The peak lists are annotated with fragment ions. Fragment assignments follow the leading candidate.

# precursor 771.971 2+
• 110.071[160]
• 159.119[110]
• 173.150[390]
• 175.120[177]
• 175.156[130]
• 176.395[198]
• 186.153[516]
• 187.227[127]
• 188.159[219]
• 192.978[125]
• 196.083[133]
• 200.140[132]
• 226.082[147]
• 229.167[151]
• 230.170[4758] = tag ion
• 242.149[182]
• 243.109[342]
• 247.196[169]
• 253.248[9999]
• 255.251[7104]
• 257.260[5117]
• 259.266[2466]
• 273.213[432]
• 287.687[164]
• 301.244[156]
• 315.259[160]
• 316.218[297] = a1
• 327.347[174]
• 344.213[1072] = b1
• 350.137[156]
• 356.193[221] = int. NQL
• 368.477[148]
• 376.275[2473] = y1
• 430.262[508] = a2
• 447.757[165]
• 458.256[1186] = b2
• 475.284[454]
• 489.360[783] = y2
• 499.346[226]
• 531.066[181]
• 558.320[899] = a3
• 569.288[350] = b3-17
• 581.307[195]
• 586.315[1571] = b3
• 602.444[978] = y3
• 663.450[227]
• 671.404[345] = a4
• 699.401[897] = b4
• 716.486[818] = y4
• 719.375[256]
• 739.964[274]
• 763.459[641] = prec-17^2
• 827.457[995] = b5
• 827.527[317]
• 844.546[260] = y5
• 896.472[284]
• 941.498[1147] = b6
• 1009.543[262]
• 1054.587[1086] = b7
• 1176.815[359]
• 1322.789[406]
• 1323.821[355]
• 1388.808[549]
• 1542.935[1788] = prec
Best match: [TMT6plex]-NNQLQNLIK[TMT6plex]
P(correct): 0.99
Theoretical neutral mass: 1541.9295 Da
Explained intensity: 40%
Bond coverage: 8 of 8
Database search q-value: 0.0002
Protein match: Strictosidine synthase conserved region domain-containing protein (KIW84_013723, A0A9D5GY75)
Position in protein: 57-65
Species: Pisum sativum
Measured neutral mass: 1541.927 Da
Order not shown by the fragments: none

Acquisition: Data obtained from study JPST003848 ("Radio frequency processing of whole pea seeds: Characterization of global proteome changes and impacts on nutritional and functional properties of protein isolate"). Biological source: Lathyrus oleraceus subsp. oleraceus. Experimental condition: material: seed protein isolate. The digestion used trypsin. Run on Q Exactive.